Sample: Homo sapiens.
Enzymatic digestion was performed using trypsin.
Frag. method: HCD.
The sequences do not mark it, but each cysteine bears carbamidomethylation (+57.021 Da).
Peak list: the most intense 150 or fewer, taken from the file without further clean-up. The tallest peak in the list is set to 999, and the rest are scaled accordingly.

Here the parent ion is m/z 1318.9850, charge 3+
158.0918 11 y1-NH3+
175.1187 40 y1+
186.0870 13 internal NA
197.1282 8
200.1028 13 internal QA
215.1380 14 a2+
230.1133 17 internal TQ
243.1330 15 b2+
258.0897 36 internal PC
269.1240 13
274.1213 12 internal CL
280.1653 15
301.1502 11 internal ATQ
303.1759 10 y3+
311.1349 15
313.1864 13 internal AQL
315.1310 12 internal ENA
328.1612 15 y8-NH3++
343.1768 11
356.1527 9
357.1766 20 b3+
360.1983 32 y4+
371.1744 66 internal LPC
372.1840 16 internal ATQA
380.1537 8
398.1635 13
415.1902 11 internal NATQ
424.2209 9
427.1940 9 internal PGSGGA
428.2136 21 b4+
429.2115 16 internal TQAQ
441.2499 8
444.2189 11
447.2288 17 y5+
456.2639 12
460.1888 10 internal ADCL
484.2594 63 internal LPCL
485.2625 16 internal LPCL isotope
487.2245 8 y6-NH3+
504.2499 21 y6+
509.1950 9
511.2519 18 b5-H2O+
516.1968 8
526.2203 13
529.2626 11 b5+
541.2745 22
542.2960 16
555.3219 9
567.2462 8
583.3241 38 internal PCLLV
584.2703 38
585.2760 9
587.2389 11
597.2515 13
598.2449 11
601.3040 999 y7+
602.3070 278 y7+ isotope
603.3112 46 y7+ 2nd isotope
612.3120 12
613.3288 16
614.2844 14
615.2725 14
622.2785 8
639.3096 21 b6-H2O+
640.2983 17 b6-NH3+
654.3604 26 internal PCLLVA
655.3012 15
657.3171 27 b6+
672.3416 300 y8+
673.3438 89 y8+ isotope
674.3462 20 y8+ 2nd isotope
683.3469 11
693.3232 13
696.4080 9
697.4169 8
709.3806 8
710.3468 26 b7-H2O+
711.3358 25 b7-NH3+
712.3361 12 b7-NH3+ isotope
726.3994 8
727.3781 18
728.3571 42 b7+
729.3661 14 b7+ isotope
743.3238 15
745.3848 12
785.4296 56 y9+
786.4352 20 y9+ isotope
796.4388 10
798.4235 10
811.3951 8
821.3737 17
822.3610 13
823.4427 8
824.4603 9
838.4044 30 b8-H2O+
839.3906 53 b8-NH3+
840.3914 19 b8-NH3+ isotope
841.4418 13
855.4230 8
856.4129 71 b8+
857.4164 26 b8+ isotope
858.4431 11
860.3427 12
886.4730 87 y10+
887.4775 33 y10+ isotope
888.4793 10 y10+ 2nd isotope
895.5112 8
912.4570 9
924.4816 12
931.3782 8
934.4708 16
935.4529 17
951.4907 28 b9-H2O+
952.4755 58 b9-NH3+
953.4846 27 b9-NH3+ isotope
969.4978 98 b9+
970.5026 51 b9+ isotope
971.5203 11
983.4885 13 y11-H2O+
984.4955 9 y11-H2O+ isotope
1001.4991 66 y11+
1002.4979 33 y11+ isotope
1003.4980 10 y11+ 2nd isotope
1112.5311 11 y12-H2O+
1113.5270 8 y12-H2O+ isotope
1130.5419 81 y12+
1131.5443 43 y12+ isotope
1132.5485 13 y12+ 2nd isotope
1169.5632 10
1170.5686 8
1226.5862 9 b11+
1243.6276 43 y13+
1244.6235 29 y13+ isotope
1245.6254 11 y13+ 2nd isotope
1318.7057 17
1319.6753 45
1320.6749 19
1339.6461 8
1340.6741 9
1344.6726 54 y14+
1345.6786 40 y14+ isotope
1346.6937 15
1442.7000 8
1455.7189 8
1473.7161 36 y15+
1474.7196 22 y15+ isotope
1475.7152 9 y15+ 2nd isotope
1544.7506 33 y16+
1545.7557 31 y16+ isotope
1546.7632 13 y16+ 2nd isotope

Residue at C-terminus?
Residue: arginine (R).

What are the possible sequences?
{"IENATQAQLPCLLVAGSGGAADCLAETLEDTLAPGSGGAR": "99%"}

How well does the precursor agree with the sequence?
Referenced to the computed m/z of 1318.9772, the error is +5.9 ppm.

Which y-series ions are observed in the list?
y1, y3, y4, y5, y6, y7, y8, y9, y10, y11, y12, y13, y14, y15 and y16.